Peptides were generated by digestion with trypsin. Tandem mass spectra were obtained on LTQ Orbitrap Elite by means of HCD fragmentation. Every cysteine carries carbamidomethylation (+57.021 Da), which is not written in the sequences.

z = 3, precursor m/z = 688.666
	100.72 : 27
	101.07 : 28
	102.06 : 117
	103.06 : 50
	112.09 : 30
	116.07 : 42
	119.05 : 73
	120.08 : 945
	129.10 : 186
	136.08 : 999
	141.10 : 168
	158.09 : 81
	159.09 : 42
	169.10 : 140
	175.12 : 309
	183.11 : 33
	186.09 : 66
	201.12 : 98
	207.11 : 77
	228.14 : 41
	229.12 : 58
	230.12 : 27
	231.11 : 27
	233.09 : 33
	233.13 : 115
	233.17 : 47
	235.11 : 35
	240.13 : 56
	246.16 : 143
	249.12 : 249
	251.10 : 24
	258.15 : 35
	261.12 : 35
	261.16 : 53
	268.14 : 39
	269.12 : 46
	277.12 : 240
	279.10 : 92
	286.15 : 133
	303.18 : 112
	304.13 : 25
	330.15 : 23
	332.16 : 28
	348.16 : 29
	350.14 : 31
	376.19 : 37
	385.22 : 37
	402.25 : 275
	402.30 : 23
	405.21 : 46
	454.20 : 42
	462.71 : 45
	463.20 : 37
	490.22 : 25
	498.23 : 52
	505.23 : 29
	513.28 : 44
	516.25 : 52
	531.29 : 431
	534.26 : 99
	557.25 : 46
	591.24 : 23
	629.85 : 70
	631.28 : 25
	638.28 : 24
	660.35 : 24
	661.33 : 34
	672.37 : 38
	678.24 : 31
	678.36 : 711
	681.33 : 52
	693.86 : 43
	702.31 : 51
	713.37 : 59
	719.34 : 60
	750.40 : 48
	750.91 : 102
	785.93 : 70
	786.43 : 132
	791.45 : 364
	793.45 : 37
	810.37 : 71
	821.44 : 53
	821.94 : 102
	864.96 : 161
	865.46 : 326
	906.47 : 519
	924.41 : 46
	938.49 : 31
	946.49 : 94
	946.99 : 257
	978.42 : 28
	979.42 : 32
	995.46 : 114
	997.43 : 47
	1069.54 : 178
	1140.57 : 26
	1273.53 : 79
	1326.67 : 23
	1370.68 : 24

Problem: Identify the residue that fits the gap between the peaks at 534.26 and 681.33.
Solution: Subtraction gives 147.07, which matches the residue mass of phenylalanine (F) (147.07).

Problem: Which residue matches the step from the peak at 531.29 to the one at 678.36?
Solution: Observed difference: 147.07. Matching residue: phenylalanine (F). Residue mass: 147.07.

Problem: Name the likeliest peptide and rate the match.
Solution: FEKEFENAYDLFEVQR, probability 0.99

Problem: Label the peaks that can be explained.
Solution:
immonium Q: 101.07
immonium E: 102.06
immonium R-NH3: 112.09
immonium F: 120.08
immonium Y: 136.08
y1-NH3: 158.09
y1: 175.12
int(NA): 186.09
int(DL-CO): 201.12
int(AY-CO): 207.11
int(VQ): 228.14
int(DL): 229.12
int(LF-CO): 233.17
int(AY): 235.11
int(EK-H2O): 240.13
a2: 249.12
int(YD-CO): 251.10
int(EK): 258.15
int(LF): 261.16
b2: 277.12
int(YD): 279.10
y2-NH3: 286.15
y2: 303.18
b5-H2O²⁺: 332.16
int(AYD): 350.14
int(DLF): 376.19
y3-NH3: 385.22
y3: 402.25
b3: 405.21
b7-NH3²⁺: 454.20
b7²⁺: 462.71
b8²⁺: 498.23
int(DLFE): 505.23
y4-H2O: 513.28
b4-H2O: 516.25
y4: 531.29
b4: 534.26
y5-H2O: 660.35
y5-NH3: 661.33
y5: 678.36
b5: 681.33
y6: 791.45
b6: 810.37
y7: 906.47
b7: 924.41
b8-NH3: 978.42
b8-NH3+i: 979.42
b8: 995.46
y8: 1069.54
y9: 1140.57
b10: 1273.53

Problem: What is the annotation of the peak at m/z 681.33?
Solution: The peak at m/z 681.33 belongs to b5, i.e. the first 5 residues (FEKEF), charge 1+.

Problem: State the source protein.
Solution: Cytochrome c oxidase subunit 6, mitochondrial (COX6, A0A1D8PH08), residues 57 to 72.

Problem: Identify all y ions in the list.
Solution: y1, y2, y3, y4, y5, y6, y7, y8 and y9.